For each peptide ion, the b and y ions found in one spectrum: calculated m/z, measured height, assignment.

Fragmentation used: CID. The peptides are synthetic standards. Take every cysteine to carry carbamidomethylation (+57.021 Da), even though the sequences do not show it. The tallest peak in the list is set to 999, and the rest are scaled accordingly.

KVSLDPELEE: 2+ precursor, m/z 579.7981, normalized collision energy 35
mz[228.171] = 30 "b2" / mz[277.103] = 180 "y2"
mz[315.203] = 30 "b3" / mz[390.187] = 120 "y3"
mz[428.287] = 350 "b4" / mz[441.750] = 100 "b8(2+)"
mz[506.271] = 460 "b9(2+)" / mz[519.230] = 40 "y4"
mz[543.314] = 669 "b5" / mz[616.282] = 629 "y5"
mz[640.366] = 20 "b6" / mz[731.309] = 300 "y6"
mz[769.409] = 290 "b7" / mz[844.393] = 50 "y7"
mz[882.493] = 899 "b8" / mz[931.425] = 80 "y8"
mz[1011.536] = 999 "b9"

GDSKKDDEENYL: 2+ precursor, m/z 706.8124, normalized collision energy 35
mz[295.165] = 131 "y2" / mz[373.669] = 26 "b7(2+)"
mz[388.183] = 26 "b4" / mz[409.208] = 79 "y3"
mz[502.712] = 79 "b9(2+)" / mz[513.225] = 131 "y8(2+)"
mz[516.278] = 53 "b5" / mz[538.251] = 79 "y4"
mz[559.733] = 368 "b10(2+)" / mz[577.272] = 79 "y9(2+)"
mz[620.788] = 999 "y10(2+)" / mz[631.305] = 263 "b6"
mz[641.265] = 999 "b11(2+)" / mz[667.293] = 210 "y5"
mz[678.302] = 79 "y11(2+)" / mz[746.332] = 237 "b7"
mz[875.374] = 158 "b8" / mz[897.347] = 26 "y7"
mz[1004.417] = 237 "b9" / mz[1025.442] = 79 "y8"
mz[1118.460] = 184 "b10" / mz[1153.537] = 53 "y9"

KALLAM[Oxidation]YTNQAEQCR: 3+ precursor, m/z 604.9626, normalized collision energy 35
mz[175.119] = 39 "y1" / mz[200.139] = 26 "b2"
mz[232.108] = 26 "y3(2+)" / mz[296.629] = 53 "y4(2+)"
mz[313.223] = 39 "b3" / mz[322.694] = 13 "b6(2+)"
mz[332.148] = 92 "y5(2+)" / mz[335.150] = 184 "y2"
mz[396.177] = 105 "y6(2+)" / mz[426.307] = 158 "b4"
mz[453.198] = 131 "y7(2+)" / mz[454.749] = 171 "b8(2+)"
mz[463.208] = 447 "y3" / mz[497.345] = 197 "b5"
mz[503.722] = 145 "y8(2+)" / mz[511.771] = 92 "b9(2+)"
mz[575.800] = 933 "b10(2+)" / mz[585.254] = 250 "y9(2+)"
mz[592.251] = 999 "y4" / mz[611.318] = 79 "b11(2+)"
mz[644.380] = 118 "b6" / mz[658.772] = 118 "y10(2+)"
mz[663.288] = 855 "y5" / mz[675.840] = 315 "b12(2+)"
mz[694.290] = 171 "y11(2+)" / mz[739.869] = 118 "b13(2+)"
mz[750.832] = 92 "y12(2+)" / mz[791.346] = 158 "y6"
mz[807.443] = 118 "b7" / mz[819.884] = 158 "b14(2+)"
mz[842.893] = 92 "y14(2+)" / mz[905.389] = 131 "y7"
mz[908.491] = 131 "b8" / mz[1006.437] = 26 "y8"
mz[1022.534] = 118 "b9" / mz[1150.593] = 26 "b10"
mz[1221.630] = 26 "b11"